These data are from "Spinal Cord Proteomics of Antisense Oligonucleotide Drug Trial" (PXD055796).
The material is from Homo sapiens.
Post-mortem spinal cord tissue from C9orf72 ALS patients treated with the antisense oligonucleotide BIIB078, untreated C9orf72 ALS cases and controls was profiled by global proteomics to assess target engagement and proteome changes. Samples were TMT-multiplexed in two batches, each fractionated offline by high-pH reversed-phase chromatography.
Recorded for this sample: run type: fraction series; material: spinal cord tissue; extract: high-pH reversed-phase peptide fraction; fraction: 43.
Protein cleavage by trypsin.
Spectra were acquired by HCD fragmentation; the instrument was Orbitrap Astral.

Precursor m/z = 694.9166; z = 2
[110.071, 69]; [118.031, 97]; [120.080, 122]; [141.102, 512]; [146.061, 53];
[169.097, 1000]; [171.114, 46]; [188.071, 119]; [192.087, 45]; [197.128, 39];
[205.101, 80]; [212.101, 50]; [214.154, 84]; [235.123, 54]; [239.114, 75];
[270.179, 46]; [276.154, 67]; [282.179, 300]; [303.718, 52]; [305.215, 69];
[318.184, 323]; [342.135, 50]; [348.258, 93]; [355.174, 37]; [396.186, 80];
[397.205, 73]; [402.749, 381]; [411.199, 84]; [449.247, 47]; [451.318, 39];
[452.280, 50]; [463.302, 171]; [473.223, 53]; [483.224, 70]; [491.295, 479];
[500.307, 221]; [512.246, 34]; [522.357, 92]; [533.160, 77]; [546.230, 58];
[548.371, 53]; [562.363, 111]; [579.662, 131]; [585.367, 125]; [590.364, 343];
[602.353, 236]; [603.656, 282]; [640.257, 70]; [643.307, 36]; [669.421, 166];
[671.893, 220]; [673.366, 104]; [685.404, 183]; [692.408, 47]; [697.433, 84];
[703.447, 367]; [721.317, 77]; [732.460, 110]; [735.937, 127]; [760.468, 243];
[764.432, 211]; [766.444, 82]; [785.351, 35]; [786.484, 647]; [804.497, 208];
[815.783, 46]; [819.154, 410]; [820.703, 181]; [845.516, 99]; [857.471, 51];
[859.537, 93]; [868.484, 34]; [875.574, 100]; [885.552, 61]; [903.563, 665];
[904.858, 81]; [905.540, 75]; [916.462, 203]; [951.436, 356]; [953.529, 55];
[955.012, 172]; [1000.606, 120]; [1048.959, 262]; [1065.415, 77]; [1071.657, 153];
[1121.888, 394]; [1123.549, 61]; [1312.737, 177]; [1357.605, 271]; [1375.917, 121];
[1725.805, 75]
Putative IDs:
* [TMTpro]-WVITVPAIW, 0.80
* [TMTpro]-WVLTVPAIW, 0.20
Precursor neutral mass: 1387.819 Da
Peaks accounted for, taking the likeliest candidate: [(903.56, "b5"), (786.48, "b4-H2O"), (491.30, "b1"), (703.45, "b3"), (590.36, "b2"), (318.18, "y2"), (804.50, "b4"), (463.30, "a1"), (1071.66, "b7"), (1000.61, "b6"), (562.36, "a2"), (875.57, "a5"), (205.10, "y1"), (305.22, "cleaved tag"), (885.55, "b5-H2O")]